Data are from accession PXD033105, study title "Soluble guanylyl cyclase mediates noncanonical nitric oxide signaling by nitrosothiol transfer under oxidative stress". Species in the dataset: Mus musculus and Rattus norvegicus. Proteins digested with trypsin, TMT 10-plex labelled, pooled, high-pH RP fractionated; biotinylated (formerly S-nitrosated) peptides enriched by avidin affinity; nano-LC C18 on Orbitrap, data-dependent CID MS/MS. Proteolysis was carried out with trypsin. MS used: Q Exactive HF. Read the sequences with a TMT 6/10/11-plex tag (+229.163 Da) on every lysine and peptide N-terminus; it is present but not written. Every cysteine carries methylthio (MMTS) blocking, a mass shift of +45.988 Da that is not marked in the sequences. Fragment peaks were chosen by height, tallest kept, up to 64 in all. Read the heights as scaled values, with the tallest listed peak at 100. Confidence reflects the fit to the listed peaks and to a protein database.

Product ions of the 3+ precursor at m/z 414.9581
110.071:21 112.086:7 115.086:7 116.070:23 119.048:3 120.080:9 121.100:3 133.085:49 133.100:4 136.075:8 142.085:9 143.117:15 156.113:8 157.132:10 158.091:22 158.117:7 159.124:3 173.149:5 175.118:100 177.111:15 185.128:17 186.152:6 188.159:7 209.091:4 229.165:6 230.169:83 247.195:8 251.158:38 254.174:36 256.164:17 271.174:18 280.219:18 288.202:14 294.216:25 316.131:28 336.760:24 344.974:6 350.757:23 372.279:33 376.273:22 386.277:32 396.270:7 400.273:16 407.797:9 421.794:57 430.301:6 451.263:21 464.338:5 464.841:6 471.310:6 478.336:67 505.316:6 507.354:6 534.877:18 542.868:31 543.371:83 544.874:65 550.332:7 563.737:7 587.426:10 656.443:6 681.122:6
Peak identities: y(1) +R (175.118) | y(2) +L (288.202) | y(6) (656.443) | b(1) +K (587.426) | b(1)²⁺ (294.216) | b(2)²⁺ +L (350.757) | b(3)²⁺ +A (386.277) | b(4)²⁺ +A (421.794) | b(5)²⁺ +L (478.336) | b(6)²⁺ +L (534.877) | y(1)-NH3 (158.091) | y(2)-NH3 (271.174) | int LAA (256.164) | immonium R-NH3 (112.086) | cleaved tag (230.169)
Suggested sequence: KLAALLR
Est. probability: 95%
Chemical formula: C52[13C]8H109N13[15N]2O12
Theoretical neutral mass: 1241.8589 Da
Error: -5.2 ppm
Intensity explained: 40%